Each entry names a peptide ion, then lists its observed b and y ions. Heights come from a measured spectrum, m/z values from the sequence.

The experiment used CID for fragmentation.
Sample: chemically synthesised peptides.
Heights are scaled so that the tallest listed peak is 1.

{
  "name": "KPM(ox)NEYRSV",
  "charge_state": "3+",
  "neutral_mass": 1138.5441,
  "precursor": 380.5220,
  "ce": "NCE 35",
  "peaks": {"524.283": [1.000, "y4+"],"308.642": [0.990, "b5++"],"361.219": [0.559, "y3+"],"226.155": [0.517, "b2+"],"457.705": [0.493, "y7++"],"616.276": [0.168, "b5+"],"390.173": [0.148, "b6++"],"487.233": [0.146, "b4+"],"262.645": [0.101, "y4++"],"373.190": [0.089, "b3+"],"511.740": [0.082, "b8++"],"244.120": [0.073, "b4++"],"468.224": [0.066, "b7++"],"327.166": [0.065, "y5++"],"205.118": [0.053, "y2+"],"506.232": [0.030, "y8++"],"653.325": [0.027, "y5+"],"118.086": [0.018, "y1+"],"187.099": [0.014, "b3++"],"181.113": [0.005, "y3++"],"384.188": [0.003, "y6++"],"767.368": [0.002, "y6+"],"779.339": [0.001, "b6+"]}
}

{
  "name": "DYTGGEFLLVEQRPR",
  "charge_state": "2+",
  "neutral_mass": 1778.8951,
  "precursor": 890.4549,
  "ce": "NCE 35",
  "peaks": {"832.941": [1.000, "y14++"],"556.331": [0.108, "y4+"],"579.343": [0.079, "y9++"],"751.410": [0.029, "y13++"],"1508.738": [0.028, "b13+"],"784.442": [0.026, "y6+"],"700.886": [0.026, "y12++"],"685.374": [0.025, "y5+"],"996.467": [0.019, "b9+"],"672.375": [0.017, "y11++"],"1095.536": [0.013, "b10+"],"897.526": [0.012, "y7+"],"272.172": [0.012, "y2+"],"1224.578": [0.012, "b11+"],"1010.611": [0.012, "y8+"],"1157.679": [0.011, "y9+"],"770.299": [0.010, "b7+"],"643.864": [0.009, "y10++"],"505.809": [0.008, "y8++"],"623.231": [0.008, "b6+"],"428.273": [0.005, "y3+"],"803.399": [0.004, "b14++"],"449.267": [0.004, "y7++"],"1605.791": [0.004, "b14+"],"380.145": [0.002, "b3+"],"1400.765": [0.002, "y12+"],"494.188": [0.002, "b5+"],"279.098": [0.002, "b2+"],"437.167": [0.001, "b4+"],"1286.722": [0.001, "y10+"],"883.383": [0.001, "b8+"],"1343.743": [0.001, "y11+"],"1352.637": [0.001, "b12+"],"1501.812": [0.001, "y13+"]}
}

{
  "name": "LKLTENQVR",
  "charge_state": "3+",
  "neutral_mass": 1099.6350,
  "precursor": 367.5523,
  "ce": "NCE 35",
  "peaks": {"274.187": [1.000, "y2+"],"494.283": [0.908, "y8++"],"430.235": [0.904, "y7++"],"350.205": [0.705, "b6++"],"402.246": [0.665, "y3+"],"516.289": [0.528, "y4+"],"258.648": [0.401, "y4++"],"293.184": [0.378, "b5++"],"242.186": [0.375, "b2+"],"414.235": [0.356, "b7++"],"175.119": [0.296, "y1+"],"585.361": [0.232, "b5+"],"456.318": [0.103, "b4+"],"699.404": [0.087, "b6+"],"323.169": [0.072, "y5++"],"201.627": [0.048, "y3++"],"645.331": [0.047, "y5+"],"463.769": [0.033, "b8++"],"827.462": [0.030, "b7+"],"373.693": [0.021, "y6++"],"859.463": [0.007, "y7+"],"178.139": [0.007, "b3++"],"746.379": [0.007, "y6+"]}
}